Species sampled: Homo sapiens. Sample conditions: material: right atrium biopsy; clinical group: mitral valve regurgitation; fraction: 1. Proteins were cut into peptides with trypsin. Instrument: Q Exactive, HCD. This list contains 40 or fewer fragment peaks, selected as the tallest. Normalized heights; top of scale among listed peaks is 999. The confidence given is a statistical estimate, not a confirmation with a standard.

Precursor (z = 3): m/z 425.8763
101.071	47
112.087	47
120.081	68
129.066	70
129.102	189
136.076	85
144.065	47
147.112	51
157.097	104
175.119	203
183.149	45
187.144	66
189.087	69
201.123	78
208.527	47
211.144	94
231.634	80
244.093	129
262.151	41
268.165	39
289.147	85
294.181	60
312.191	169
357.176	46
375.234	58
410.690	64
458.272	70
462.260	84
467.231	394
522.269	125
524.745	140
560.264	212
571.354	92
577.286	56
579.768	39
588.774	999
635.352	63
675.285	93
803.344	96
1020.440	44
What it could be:
1) VGADLQDDMRR 0.99
PTMs: none
Elemental formula: C50H86N18O19S
Calculated monoisotopic mass: 1274.6037 Da
Error: +2.6 ppm
Share of listed intensity explained: 69%
Bonds covered: 8 of 10
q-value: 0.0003
Protein match: Mitochondrial enolase superfamily member 1 (ENOSF1, Q7L5Y1)
Protein positions: 223-233
Residues whose order the peaks leave open: Q6-D7, M9-R10
Explained peaks: 175.119: y(1), 462.260: y(3), 231.634: y(3)^2, 577.286: y(4), 289.147: y(4)^2, 410.690: y(6)^2, 467.231: y(7)^2, 524.745: y(8)^2, 560.264: y(9)^2, 588.774: y(10)^2, 157.097: b(2), 675.285: y(5)-17, 803.344: y(6)-17, 579.768: y(10)-18^2, 129.102: a(2), 129.066: internal GA, 244.093: internal QD, 357.176: internal DLQ, 101.071: immonium Q, 112.087: immonium R-17